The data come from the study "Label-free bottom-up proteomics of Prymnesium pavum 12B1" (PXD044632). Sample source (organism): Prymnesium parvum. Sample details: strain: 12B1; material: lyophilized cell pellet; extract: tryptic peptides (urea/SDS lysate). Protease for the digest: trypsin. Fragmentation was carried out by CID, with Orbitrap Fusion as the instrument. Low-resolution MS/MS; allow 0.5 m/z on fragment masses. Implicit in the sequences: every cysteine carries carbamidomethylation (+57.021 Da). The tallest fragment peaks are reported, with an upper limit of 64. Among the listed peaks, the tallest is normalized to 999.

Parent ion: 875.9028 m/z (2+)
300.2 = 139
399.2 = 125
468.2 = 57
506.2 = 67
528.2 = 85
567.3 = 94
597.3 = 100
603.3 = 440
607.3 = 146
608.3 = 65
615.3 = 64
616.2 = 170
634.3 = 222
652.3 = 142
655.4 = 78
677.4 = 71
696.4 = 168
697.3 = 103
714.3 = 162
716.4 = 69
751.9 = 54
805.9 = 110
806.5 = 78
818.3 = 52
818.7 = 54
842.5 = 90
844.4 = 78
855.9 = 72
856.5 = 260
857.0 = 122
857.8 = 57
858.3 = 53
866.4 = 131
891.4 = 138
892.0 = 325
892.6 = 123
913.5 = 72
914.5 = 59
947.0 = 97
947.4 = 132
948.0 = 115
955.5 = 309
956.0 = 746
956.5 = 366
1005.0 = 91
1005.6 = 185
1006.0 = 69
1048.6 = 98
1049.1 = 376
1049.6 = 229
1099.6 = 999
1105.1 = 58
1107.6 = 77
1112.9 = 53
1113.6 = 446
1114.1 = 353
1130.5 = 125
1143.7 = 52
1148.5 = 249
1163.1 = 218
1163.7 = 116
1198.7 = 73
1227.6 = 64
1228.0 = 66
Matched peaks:
- 506.2: y4
- 603.3: y5 +P
- 716.4: y6 +I
- 844.4: y7 +Q
- 1099.6: y10 +PSA
- 1198.7: y11 +V
- 751.9: y14^2 +CGS
- 652.3: b6
- 1148.5: b11
- 634.3: b6-18
- 818.3: b8-18
- 1130.5: b11-18
- 1227.6: b12-18
Call: TFCGSVPSAQIPSEDR
ID confidence: good
Modifications: only the fixed ones
Chemical formula: C73H115N21O27S
Error: -4.7 ppm
Bond coverage: 7 of 15
Protein: GS catalytic domain-containing protein (AB1Y20_008876, A0AB34ISR6)
Location: 464-479
Order not shown by the fragments: T1-F2, C3-S5, P7-A9, S13-R16